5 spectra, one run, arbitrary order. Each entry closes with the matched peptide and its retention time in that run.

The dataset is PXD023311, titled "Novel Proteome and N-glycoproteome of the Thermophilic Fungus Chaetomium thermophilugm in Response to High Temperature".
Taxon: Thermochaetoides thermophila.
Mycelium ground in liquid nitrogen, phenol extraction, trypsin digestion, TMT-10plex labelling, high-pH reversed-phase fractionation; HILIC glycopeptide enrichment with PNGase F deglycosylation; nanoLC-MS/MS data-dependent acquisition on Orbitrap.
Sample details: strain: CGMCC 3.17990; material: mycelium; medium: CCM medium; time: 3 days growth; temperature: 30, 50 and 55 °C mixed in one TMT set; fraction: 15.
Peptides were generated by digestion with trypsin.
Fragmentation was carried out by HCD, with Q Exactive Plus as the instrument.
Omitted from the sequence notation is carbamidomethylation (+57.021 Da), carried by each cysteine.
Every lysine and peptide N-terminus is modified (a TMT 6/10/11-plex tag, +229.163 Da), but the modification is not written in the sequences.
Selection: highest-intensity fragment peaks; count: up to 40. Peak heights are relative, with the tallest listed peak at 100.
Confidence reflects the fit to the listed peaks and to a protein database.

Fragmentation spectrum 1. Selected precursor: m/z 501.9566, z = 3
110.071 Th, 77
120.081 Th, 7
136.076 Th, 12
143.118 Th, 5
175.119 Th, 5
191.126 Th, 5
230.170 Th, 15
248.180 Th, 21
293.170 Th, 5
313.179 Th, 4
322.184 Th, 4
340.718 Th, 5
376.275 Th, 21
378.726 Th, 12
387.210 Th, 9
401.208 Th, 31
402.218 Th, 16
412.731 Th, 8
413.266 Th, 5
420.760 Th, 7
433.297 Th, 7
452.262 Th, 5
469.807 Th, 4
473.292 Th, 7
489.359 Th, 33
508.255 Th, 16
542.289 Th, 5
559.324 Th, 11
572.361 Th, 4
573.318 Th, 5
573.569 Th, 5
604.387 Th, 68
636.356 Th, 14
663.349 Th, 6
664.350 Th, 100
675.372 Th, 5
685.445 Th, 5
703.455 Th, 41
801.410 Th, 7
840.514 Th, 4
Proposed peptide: GDVYHVDLK [0.99]
Interpreted peaks:
664.350: b4
110.071: imm H
604.387: y3
703.455: y4
489.359: y2
401.208: b5^2+
376.275: y1
508.255: b7^2+
402.218: b2
230.170: whole tag
636.356: a4
136.076: imm Y
473.292: a3
801.410: b5
420.760: y5^2+
685.445: y4-H2O
840.514: y5
Eluted at 18.0 min

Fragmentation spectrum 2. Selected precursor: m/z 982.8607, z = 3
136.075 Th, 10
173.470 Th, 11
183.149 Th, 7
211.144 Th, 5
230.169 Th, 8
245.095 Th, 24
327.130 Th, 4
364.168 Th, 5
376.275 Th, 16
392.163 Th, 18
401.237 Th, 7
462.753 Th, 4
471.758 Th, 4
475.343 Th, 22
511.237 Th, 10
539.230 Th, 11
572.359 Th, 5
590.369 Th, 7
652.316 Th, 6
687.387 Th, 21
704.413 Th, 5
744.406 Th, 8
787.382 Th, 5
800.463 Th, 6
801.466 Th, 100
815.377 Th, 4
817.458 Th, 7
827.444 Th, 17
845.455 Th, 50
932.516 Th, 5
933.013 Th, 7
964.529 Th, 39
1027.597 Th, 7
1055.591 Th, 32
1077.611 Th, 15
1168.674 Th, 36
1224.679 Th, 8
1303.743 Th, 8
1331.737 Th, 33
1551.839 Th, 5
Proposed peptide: QTLDGTPILYPM(ox)FFLYPNDVK [0.99]
Interpreted peaks:
801.466: y5
845.455: b6
964.529: y6
1168.674: b9
1331.737: b10
1055.591: b8
245.095: int. PM(ox)
475.343: y2
687.387: b4
392.163: int. PM(ox)F
827.444: b6-H2O
376.275: y1
1077.611: y7
539.230: int. PM(ox)FF
136.075: imm Y
230.169: whole tag
1224.679: y8
744.406: b5
1303.743: a10
817.458: a6
1027.597: a8
401.237: y5^2+
590.369: y3
183.149: int. PI-CO
652.316: int. PM(ox)FFL
572.359: b3
211.144: int. PI
704.413: y4
1551.839: y11-CH4SO
327.130: int. PND
815.377: int. PM(ox)FFLY
Eluted at 34.7 min

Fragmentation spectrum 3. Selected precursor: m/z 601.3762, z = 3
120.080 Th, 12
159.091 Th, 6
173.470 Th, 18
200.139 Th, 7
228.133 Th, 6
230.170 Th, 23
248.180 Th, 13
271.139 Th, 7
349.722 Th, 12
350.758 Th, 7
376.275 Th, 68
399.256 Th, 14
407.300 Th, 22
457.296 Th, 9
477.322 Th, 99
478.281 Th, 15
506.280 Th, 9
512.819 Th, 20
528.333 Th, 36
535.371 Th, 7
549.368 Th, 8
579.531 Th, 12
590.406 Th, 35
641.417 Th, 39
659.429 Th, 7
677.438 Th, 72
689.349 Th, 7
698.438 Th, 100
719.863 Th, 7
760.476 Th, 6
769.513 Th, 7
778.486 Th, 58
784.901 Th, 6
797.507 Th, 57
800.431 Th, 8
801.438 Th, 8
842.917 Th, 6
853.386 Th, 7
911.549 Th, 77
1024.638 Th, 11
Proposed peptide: NIALGVNLTSLTK [0.99]
Interpreted peaks:
698.438: b5
477.322: y2
911.549: b7
677.438: y4
376.275: y1
778.486: y5
797.507: b6
641.417: b4
528.333: b3
590.406: y3
230.170: whole tag
1024.638: b8
457.296: b2
659.429: y4-H2O
200.139: int. NL-CO
271.139: int. GVN
769.513: a6
228.133: int. NL
760.476: y5-H2O
Eluted at 30.5 min

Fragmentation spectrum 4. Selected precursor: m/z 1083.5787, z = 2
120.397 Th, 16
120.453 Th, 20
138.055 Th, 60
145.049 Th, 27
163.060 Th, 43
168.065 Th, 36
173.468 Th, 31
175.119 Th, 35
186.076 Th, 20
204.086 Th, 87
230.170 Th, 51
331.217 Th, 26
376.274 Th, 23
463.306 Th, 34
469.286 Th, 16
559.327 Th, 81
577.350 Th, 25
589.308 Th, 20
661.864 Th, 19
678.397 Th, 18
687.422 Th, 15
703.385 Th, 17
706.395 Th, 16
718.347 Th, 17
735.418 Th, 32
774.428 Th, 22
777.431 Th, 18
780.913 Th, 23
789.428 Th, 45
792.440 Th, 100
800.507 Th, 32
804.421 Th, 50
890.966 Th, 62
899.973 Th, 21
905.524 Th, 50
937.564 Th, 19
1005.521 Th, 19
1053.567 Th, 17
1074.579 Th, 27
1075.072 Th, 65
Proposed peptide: TIDFAGQKEEVWER [0.99]
Interpreted peaks:
559.327: b3
1075.072: prec-NH3^2+
230.170: whole tag
804.421: y11^2+
789.428: b10^2+
175.119: y1
1074.579: prec-H2O^2+
331.217: b1
780.913: b10-NH3^2+
589.308: y4
678.397: a4
777.431: b5
718.347: y5
706.395: b4
Eluted at 23.5 min

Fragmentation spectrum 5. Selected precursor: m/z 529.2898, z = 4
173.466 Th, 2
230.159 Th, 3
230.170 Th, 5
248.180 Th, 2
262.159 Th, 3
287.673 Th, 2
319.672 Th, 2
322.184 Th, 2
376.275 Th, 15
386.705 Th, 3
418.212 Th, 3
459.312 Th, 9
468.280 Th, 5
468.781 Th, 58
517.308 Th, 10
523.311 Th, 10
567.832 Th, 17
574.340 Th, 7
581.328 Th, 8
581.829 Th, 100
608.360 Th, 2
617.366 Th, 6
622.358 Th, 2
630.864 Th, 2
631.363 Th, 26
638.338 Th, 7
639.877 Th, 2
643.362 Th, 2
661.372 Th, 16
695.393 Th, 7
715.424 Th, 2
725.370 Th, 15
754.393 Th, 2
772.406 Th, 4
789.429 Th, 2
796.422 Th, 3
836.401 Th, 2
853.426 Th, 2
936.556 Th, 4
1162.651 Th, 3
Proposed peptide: KFSDPEVQSDM(ox)K [0.99]
Interpreted peaks:
581.829: b6^2+
468.781: b4^2+
631.363: b7^2+
661.372: y4-CH4SO
376.275: y1
725.370: y4
517.308: b5^2+
523.311: y2
459.312: y2-CH4SO
574.340: y3-CH4SO
638.338: y3
695.393: b8^2+
230.170: whole tag
936.556: b4
796.422: b10^2+
230.159: y2-CH4SO^2+
418.212: y5-H2O^2+
262.159: y2^2+
1162.651: b6
836.401: y5-NH3
789.429: y5-CH4SO
853.426: y5
622.358: b7-H2O^2+
287.673: y3-CH4SO^2+
319.672: y3^2+
Eluted at 15.0 min